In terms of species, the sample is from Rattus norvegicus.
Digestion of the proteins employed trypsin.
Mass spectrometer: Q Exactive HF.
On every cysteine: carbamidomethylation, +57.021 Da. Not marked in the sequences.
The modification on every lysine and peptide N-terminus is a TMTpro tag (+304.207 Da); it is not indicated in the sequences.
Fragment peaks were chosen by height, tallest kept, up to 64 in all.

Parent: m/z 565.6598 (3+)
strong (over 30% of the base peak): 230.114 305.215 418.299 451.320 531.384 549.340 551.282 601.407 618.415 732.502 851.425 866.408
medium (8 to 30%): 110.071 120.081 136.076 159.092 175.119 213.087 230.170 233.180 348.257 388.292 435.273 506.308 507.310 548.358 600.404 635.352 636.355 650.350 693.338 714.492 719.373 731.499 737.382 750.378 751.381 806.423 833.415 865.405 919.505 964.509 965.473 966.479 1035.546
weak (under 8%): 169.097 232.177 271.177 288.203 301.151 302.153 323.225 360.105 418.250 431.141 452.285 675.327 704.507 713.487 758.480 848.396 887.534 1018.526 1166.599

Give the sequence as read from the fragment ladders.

A precursor at m/z 565.6598 with charge 3+ means a neutral mass of 1693.958 Da.

y ladder as read from the C-terminus, with water plus a proton (19.018) as the base:
y1 175.119: +156.101 = R
y2 288.203: +113.084 = L/I
y3 435.273: +147.070 = F
y4 506.308: +71.035 = A
y5 635.352: +129.044 = E
y6 750.378: +115.026 = D
y7 865.405: +115.027 = D
From the last y ion to the intact peptide (MH+): 829.56 = an open gap

b ions read from the N-terminal end; the starting point is a proton (1.007):
b1 418.299: +417.292 = L/I with the terminal +304.21
b2 531.384: +113.085 = L/I
b3 618.415: +87.031 = S
b4 731.499: +113.084 = L/I

From b 731.499, y 865.405 and the neutral mass: 99.07 = V

The sequence assigned to this spectrum is LLSLVDDEAFIR, and its computed mass is 1693.958 Da. Caveat: nothing in these steps tells L from I.

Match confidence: near certain, 99%
Identified fragments: {"120.08": "imm(F)", "175.12": "y1", "271.18": "y2-17", "288.20": "y2", "305.22": "whole tag", "360.11": "internal-DDE", "418.30": "b1", "431.14": "internal-DDEA", "435.27": "y3", "506.31": "y4", "531.38": "b2", "600.40": "b3-18", "618.42": "b3", "635.35": "y5", "713.49": "b4-18", "731.50": "b4", "750.38": "y6", "865.41": "y7"}